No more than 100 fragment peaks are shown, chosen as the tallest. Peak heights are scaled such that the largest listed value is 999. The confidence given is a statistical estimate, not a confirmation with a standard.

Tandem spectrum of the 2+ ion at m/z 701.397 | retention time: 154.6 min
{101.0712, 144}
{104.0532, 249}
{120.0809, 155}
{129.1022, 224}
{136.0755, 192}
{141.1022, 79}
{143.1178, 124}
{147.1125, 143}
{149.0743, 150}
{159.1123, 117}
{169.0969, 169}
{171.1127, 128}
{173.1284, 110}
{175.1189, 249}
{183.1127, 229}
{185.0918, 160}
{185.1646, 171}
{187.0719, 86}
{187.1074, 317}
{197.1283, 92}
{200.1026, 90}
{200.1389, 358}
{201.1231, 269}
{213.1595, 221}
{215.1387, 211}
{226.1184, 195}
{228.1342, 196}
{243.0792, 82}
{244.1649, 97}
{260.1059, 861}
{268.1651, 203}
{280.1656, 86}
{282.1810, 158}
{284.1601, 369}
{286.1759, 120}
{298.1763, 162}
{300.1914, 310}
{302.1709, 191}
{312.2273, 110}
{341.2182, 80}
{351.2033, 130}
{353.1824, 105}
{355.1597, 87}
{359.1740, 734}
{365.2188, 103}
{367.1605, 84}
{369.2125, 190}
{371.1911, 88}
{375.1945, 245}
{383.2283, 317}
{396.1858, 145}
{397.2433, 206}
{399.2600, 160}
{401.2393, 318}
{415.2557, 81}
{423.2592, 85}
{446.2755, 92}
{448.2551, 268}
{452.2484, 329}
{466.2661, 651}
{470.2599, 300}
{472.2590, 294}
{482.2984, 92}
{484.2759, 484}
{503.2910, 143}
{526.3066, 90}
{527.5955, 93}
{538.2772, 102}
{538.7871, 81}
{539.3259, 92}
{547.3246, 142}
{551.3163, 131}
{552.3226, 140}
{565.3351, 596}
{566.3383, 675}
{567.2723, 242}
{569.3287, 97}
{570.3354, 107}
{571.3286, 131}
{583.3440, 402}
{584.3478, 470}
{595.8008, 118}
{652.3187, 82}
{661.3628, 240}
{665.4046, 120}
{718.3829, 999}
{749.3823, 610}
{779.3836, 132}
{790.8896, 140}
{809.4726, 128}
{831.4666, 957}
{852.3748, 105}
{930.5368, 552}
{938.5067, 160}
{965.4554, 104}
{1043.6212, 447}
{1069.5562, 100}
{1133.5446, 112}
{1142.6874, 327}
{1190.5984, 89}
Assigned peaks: immonium Q at 101.0712 | immonium M at 104.0532 | y1 at 175.1189 | internal LGG at 228.1342 | b2-NH3 at 243.0792 | b2 at 260.1059 | internal VLV at 312.2273 | internal QVL at 341.2182 | b3 at 359.1740 | y4 at 446.2755 | b4 at 472.2590 | y5 at 503.2910 | b5 at 571.3286 | y7 at 661.3628 | y8 at 718.3829 | y9 at 831.4666 | y10 at 930.5368 | b10-H2O at 938.5067 | y11 at 1043.6212 | y12 at 1142.6874
Rank 1: MQVLVLGGTGTLGR [firm, 99%]
Matched intensity: 31%; Measured neutral mass: 1400.779 Da; Order not fixed by the main ion series: M1-Q2, G8-T9, T11-G13

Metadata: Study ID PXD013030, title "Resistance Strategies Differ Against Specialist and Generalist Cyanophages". The sample: organism: Synechococcus; treatment: cyanophage infection. The protein sample was treated with trypsin for digestion. The spectra come from Q Exactive, and fragmentation was by HCD.